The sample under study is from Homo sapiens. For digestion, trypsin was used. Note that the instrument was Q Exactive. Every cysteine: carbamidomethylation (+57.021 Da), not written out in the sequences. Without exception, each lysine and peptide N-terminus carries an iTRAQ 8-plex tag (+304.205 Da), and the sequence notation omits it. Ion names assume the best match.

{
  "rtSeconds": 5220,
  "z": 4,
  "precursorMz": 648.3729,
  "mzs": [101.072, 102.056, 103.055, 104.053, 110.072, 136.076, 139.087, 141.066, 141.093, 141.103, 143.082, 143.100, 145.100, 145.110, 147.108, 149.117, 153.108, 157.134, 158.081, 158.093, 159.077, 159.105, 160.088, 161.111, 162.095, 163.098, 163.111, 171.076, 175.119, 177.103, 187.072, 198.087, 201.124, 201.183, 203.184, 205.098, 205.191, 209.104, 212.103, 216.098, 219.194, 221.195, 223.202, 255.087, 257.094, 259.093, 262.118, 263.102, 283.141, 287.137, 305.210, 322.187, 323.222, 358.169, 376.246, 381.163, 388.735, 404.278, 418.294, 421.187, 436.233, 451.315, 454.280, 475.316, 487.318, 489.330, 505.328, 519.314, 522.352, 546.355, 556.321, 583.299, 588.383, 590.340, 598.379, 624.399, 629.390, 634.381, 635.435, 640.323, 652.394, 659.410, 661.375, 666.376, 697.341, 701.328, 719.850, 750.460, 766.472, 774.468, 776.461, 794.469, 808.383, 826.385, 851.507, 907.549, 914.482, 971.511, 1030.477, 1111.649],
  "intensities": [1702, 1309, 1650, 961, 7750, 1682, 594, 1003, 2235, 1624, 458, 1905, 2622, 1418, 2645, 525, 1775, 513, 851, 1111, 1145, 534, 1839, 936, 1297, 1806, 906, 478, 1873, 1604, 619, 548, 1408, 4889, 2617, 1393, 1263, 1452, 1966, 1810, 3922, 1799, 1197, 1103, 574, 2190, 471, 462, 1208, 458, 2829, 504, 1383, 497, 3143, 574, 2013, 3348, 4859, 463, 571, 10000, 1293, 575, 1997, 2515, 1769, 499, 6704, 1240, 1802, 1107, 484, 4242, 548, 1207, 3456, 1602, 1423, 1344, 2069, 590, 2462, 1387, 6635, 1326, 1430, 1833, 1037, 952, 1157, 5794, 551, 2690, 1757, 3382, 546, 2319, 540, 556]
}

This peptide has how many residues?
It contains 20 residues.

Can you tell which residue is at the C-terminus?
K, that is, lysine.

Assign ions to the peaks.
y1 451.315
y2 522.352
y3 635.435
y4 750.460
y5 851.507
y8^2 590.340
b1 376.246
b2 489.330
b3 546.355
b5 794.469
b6 907.549
y2-17 505.328
b4-18 629.390
b5-18 776.461
a5 766.472
internal-AASQ 358.169
imm(Q) 101.072
cleaved tag 305.210

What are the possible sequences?
1. AIGTFLFGAAASQSLTDIAK	high, 99%

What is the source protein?
Phospholipid phosphatase 1 (PLPP1, O14494), residues 101 to 120.